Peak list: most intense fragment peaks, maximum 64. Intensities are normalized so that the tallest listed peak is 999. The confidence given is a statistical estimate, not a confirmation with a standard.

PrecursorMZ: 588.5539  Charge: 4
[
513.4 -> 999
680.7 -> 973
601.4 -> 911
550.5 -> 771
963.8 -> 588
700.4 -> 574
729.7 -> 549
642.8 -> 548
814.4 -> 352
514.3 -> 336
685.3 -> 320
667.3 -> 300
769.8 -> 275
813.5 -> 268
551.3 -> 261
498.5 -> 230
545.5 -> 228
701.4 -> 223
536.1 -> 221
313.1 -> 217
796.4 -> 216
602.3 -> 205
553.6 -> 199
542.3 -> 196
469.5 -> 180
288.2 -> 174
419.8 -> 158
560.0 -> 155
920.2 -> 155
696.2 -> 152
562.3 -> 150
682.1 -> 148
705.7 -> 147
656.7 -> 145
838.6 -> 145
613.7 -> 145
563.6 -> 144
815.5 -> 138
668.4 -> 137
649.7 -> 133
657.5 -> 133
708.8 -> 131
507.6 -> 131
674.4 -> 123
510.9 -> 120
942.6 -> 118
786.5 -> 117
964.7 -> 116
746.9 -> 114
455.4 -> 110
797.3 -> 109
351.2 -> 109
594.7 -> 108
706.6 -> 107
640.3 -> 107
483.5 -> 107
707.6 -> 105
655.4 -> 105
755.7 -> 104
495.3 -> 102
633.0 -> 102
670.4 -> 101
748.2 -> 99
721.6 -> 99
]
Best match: [+27.9949]-HFISGDEPKEKLELVSYFGK
How sure: 80%
Identified fragments: 313.1 -> b2; 351.2 -> y3; 513.4 -> y13(3+) or b4; 514.3 -> y4; 542.3 -> a5; 601.4 -> y5; 602.3 -> y5 isotope; 642.8 -> y17(3+); 667.3 -> b6-H2O; 668.4 -> b6-H2O isotope; 680.7 -> y18(3+); 685.3 -> b6; 700.4 -> y6; 701.4 -> y6 isotope; 729.7 -> y19(3+); 769.8 -> y13(2+) or b13(2+); 813.5 -> y7; 814.4 -> b7; 815.5 -> b7 isotope; 920.2 -> y16(2+); 942.6 -> y8; 963.8 -> y17(2+)

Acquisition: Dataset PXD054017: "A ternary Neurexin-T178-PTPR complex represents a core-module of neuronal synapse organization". The study's record names Mus musculus and Rattus norvegicus. Sample details: material: brain membrane fraction; treatment: affinity purification with anti-RTN4R; method: Orbitrap Elite, CID top10. Peptides were produced with trypsin as the protease. Fragment m/z values are accurate only to about 0.5.